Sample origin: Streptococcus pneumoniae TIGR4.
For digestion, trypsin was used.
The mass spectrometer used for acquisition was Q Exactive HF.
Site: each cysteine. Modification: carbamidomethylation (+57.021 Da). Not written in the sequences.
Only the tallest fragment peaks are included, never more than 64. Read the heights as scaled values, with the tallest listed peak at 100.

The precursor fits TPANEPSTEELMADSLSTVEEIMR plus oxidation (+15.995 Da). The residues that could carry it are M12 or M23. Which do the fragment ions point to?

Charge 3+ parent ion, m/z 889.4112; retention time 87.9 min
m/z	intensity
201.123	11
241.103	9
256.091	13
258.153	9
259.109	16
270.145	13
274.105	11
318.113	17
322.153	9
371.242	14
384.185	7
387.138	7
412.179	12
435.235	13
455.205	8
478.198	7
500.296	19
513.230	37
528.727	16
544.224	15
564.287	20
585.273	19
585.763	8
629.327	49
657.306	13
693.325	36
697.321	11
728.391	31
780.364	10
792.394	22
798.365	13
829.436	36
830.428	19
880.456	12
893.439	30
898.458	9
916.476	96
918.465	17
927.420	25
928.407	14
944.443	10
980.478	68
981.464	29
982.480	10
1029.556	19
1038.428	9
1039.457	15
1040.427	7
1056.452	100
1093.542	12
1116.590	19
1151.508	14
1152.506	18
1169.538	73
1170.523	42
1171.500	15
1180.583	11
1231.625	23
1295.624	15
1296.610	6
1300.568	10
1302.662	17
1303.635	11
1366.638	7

A modification at M23 accounts for y5+ at 693.325, y7+ at 893.439 and y8+ at 980.478, whereas one at M12 does not. M23 is the modified position, so the peptide reads TPANEPSTEELMADSLSTVEEIM[+15.9949]R.

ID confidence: 0.98
Peak assignments: 322.153: y2+; 435.235: y3+; 564.287: y4+; 693.325: y5+; 792.394: y6+; 893.439: y7+; 980.478: y8+; 1093.542: y9+; 1180.583: y10+; 1295.624: y11+; 1366.638: y12+; 270.145: b3+; 384.185: b4+; 513.230: b5+; 697.321: b7+; 798.365: b8+; 927.420: b9+; 1056.452: b10+; 1169.538: b11+; 1300.568: b12+; 371.242: y3-CH4SO+; 629.327: y5-CH4SO+; 728.391: y6-CH4SO+; 916.476: y8-CH4SO+; 1029.556: y9-CH4SO+; 1116.590: y10-CH4SO+; 1231.625: y11-CH4SO+; 1302.662: y12-CH4SO+; 780.364: b8-H2O+; 1038.428: b10-H2O+; 1151.508: b11-H2O+; 1152.506: b11-NH3+; 201.123: int. SL; 256.091: int. ADS-H2O; 274.105: int. ADS; 318.113: int. MAD; 544.224: int. PSTEE; 657.306: int. PSTEEL